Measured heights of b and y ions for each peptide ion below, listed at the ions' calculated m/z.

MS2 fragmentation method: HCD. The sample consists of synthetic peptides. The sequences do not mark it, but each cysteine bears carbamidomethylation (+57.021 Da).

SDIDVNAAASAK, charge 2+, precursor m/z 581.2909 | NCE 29
147.113 / 50 <y1>
203.066 / 260 <b2>
218.150 / 50 <y2>
305.182 / 100 <y3>
316.150 / 110 <b3>
376.219 / 120 <y4>
431.177 / 260 <b4>
447.256 / 110 <y5>
480.261 / 70 <y10^2>
518.293 / 190 <y6>
530.246 / 50 <b5>
632.336 / 669 <y7>
715.326 / 20 <b7>
731.405 / 430 <y8>
846.432 / 999 <y9>
959.516 / 260 <y10>

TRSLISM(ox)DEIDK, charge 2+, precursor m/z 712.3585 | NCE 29
147.113 / 629 <y1>
262.140 / 999 <y2>
375.224 / 320 <y3>
458.272 / 140 <b4>
460.729 / 60 <b8^2>
504.266 / 410 <y4>
525.250 / 140 <b9^2>
571.356 / 579 <b5>
619.293 / 70 <y5>
805.424 / 60 <b7>
853.361 / 250 <y7>
920.451 / 669 <b8>
1049.493 / 679 <b9>
1162.577 / 589 <b10>
1166.561 / 130 <y10>
1277.604 / 739 <b11>

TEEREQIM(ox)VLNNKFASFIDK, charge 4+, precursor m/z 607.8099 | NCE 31
147.113 / 470 <y1>
231.098 / 420 <b2>
262.140 / 430 <y2>
375.224 / 150 <y3>
517.235 / 180 <b8^2>
592.309 / 420 <y10^2>
595.319 / 140 <y15^3>
609.324 / 170 <y5>
648.851 / 350 <y11^2>
680.361 / 480 <y6>
690.366 / 360 <y17^3>
698.385 / 420 <y12^2>
733.381 / 999 <y18^3>
771.903 / 380 <y13^2>
773.342 / 599 <b6>
776.395 / 549 <y19^3>
827.430 / 689 <y7>
828.445 / 330 <y14^2>
886.427 / 480 <b7>
955.525 / 150 <y8>
1183.611 / 100 <y10>

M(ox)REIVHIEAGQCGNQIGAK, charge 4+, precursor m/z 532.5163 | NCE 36
147.113 / 240 <y1>
218.150 / 110 <y2>
275.171 / 589 <y3>
388.255 / 310 <y4>
391.703 / 999 <b6^2>
424.208 / 40 <y8^2>
433.186 / 20 <b3>
448.245 / 300 <b7^2>
480.896 / 30 <b12^3>
512.766 / 889 <b8^2>
546.270 / 70 <b4>
548.284 / 599 <b9^2>
576.795 / 679 <b10^2>
630.357 / 200 <y6>
640.824 / 330 <b11^2>
645.339 / 390 <b5>
687.378 / 370 <y7>
749.350 / 10 <b13^2>
782.398 / 280 <b6>
806.372 / 20 <b14^2>
847.409 / 160 <y8>
895.482 / 100 <b7>
1024.524 / 30 <b8>
1152.583 / 10 <b10>